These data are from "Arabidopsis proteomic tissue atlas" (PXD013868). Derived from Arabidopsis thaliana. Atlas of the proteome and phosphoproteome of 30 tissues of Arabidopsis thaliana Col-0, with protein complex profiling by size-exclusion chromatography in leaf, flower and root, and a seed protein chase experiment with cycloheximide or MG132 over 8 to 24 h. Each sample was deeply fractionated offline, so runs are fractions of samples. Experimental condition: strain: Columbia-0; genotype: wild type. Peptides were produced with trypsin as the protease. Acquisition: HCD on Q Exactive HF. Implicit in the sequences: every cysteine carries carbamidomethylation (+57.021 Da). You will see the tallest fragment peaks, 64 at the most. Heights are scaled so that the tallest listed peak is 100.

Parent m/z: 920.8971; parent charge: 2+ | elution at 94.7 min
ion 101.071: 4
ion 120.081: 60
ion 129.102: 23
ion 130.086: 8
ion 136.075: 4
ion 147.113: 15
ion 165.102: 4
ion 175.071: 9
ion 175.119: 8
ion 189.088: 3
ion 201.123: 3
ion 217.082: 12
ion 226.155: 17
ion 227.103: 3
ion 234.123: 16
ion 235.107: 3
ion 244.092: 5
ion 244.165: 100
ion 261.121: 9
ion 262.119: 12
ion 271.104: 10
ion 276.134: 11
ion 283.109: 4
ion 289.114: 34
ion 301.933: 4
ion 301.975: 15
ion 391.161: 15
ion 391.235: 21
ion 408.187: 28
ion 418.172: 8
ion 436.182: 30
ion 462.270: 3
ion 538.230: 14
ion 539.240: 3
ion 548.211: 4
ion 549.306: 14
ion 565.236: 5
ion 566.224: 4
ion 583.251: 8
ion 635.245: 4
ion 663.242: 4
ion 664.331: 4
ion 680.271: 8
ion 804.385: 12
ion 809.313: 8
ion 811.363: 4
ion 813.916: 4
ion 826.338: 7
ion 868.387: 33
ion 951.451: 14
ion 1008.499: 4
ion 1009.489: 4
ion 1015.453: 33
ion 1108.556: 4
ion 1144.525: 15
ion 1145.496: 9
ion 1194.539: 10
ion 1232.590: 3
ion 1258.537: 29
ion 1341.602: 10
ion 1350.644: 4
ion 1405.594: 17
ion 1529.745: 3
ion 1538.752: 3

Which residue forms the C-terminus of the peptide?
K, that is, lysine.

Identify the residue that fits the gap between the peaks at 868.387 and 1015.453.
Gap 147.066: phenylalanine (F), residue mass 147.068.

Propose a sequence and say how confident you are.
{"SSNFFNEFGM[+15.9949]DSAFPK": 0.99}

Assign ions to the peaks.
mz,ion
147.113,y1+
244.165,y2+
391.235,y3+
462.270,y4+
549.306,y5+
664.331,y6+
811.363,y7+
868.387,y8+
1015.453,y9+
1258.537,y11+
175.071,b2+
289.114,b3+
436.182,b4+
583.251,b5+
826.338,b7+
129.102,y1-H2O+
130.086,y1-NH3+
226.155,y2-H2O+
804.385,y8-CH4SO+
951.451,y9-CH4SO+
1194.539,y11-CH4SO+
1341.602,y12-CH4SO+
271.104,b3-H2O+
418.172,b4-H2O+
565.236,b5-H2O+
566.224,b5-NH3+
680.271,b6-NH3+
809.313,b7-NH3+
261.121,a3+
408.187,a4+
234.123,internal NF-CO
244.092,internal NE
262.119,internal NF
391.161,internal FNE
538.230,internal FFNE
120.081,Imm-F

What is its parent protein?
Probable ADP-ribosylation factor GTPase-activating protein AGD9 (AGD9, Q9FIQ0), residues 266 to 281 (not unique: other genes encoding it, 1).

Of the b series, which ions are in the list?
b2, b3, b4, b5 and b7.